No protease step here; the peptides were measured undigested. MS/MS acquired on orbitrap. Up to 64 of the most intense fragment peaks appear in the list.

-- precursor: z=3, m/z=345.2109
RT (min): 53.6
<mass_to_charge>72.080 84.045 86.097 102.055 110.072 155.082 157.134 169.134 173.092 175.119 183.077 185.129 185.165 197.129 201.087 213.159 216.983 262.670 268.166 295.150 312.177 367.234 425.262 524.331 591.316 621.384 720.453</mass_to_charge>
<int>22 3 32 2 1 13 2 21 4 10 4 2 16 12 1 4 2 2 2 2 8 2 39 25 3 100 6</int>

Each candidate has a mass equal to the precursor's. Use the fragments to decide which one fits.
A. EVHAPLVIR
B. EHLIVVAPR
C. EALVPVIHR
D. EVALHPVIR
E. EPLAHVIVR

Select C (EALVPVIHR). A count of matched b and y ions gives 1 for A, 1 for B, 8 for C, 2 for D and 1 for E.

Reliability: high, 99%
Ion assignments: {"72.08": "imm. V", "84.05": "imm. E-H2O", "86.10": "imm. L/I", "102.06": "a1", "110.07": "imm. H", "157.13": "int(AL-CO)", "169.13": "int(VP-CO)", "173.09": "a2", "175.12": "y1", "183.08": "b2-H2O", "185.13": "int(AL)", "185.17": "int(LV-CO)", "197.13": "int(VP)", "201.09": "b2", "213.16": "int(LV)", "262.67": "y4^2", "295.15": "y2-NH3", "312.18": "y2", "425.26": "y3", "524.33": "y4", "621.38": "y5", "720.45": "y6"}